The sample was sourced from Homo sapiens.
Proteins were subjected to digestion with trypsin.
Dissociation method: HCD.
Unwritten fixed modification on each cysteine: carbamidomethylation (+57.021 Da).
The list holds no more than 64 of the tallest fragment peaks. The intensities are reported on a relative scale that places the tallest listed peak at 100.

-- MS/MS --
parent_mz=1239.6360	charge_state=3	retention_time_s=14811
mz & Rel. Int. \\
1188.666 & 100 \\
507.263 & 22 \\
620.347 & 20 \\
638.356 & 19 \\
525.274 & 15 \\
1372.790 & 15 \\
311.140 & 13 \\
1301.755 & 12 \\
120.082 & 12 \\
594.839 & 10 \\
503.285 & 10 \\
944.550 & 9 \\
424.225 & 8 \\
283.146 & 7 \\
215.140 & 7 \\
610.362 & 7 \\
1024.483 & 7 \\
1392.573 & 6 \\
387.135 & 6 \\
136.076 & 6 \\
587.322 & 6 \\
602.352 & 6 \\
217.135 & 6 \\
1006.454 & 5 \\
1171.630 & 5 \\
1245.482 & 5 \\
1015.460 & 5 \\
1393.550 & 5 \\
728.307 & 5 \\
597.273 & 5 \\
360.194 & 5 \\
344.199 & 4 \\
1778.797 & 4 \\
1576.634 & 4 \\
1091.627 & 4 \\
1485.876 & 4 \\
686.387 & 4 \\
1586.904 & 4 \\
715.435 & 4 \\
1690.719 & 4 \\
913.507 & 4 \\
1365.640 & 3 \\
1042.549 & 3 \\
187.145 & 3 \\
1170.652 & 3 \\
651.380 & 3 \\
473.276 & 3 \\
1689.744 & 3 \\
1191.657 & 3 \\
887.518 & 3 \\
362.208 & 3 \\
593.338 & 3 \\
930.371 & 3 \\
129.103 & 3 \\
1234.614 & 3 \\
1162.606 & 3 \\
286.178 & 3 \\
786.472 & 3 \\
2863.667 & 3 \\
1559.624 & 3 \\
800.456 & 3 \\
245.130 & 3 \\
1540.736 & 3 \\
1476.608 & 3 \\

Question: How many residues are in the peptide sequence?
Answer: Number of residues: 33.

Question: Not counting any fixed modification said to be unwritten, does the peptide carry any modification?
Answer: No modifications to list.

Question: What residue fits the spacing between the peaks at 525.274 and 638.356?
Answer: Spacing 113.082 -> leucine or isoleucine (L/I), residue mass 113.084.

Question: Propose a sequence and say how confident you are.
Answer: FYLTLPECPLMSDSNNFTTIAIPFGTALVNLEK, 0.99

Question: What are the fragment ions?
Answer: 1188.666 is y11+; 507.263 is b4-H2O+; 620.347 is b5-H2O+; 638.356 is b5+; 525.274 is b4+; 1372.790 is y13+; 311.140 is b2+; 1301.755 is y12+; 120.082 is Imm-F; 594.839 is y11++; 503.285 is y4+; 944.550 is y9+; 424.225 is b3+; 283.146 is a2+; 215.140 is LT internal; 610.362 is a5+; 1024.483 is b8+; 387.135 is PEC internal; 136.076 is Imm-Y; 587.322 is PFGTAL internal; 602.352 is y5+; 217.135 is PF-CO internal; 1171.630 is y11-NH3+; 597.273 is PECPL internal; 1091.627 is y10+; 1485.876 is y14+; 1586.904 is y15+; 715.435 is y6+; 187.145 is LT-CO internal; 1170.652 is y11-H2O+; 651.380 is y12++; 887.518 is y8+; 129.103 is y1-H2O+; 1234.614 is b10+; 286.178 is TIA internal; 786.472 is y7+; 245.130 is PF internal